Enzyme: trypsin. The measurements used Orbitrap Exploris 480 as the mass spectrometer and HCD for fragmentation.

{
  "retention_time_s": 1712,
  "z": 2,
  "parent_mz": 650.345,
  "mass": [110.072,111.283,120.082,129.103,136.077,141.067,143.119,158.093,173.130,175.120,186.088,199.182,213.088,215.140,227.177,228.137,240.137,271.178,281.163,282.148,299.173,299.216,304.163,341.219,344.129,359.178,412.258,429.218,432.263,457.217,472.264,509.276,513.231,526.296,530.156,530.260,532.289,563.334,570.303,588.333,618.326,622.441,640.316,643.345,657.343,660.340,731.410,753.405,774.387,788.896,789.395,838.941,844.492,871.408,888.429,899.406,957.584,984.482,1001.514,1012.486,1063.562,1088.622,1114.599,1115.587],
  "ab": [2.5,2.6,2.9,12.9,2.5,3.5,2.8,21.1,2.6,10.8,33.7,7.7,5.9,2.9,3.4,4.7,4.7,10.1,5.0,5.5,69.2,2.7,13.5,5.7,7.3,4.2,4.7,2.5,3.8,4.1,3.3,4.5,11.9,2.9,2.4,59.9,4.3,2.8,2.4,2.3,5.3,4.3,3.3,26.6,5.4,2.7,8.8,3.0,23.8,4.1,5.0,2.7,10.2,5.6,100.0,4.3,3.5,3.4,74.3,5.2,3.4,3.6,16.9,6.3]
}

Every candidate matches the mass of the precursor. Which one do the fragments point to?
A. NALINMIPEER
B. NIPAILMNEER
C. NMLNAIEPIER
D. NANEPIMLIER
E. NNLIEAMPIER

Choice A (NALINMIPEER). Counting the matched b and y ions gives 13 for A, 3 for B, 5 for C, 4 for D and 2 for E.

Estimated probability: 99%
Annotated peaks: y1 at 175.12 | y2 at 304.16 | y4 at 530.26 | y5 at 643.35 | y6 at 774.39 | y7 at 888.43 | y8 at 1001.51 | y9 at 1114.60 | b2 at 186.09 | b3 at 299.17 | b4 at 412.26 | b5 at 526.30 | b6 at 657.34 | y4-NH3 at 513.23 | y7-NH3 at 871.41 | y8-NH3 at 984.48 | b3-H2O at 281.16 | b3-NH3 at 282.15 | b5-NH3 at 509.28 | b6-NH3 at 640.32 | b7-NH3 at 753.41 | a2 at 158.09 | a3 at 271.18 | int(LI-CO) at 199.18 | int(LI) at 227.18 | int(IN) at 228.14 | int(LIN) at 341.22 | int(INM) at 359.18 | int(LINM) at 472.26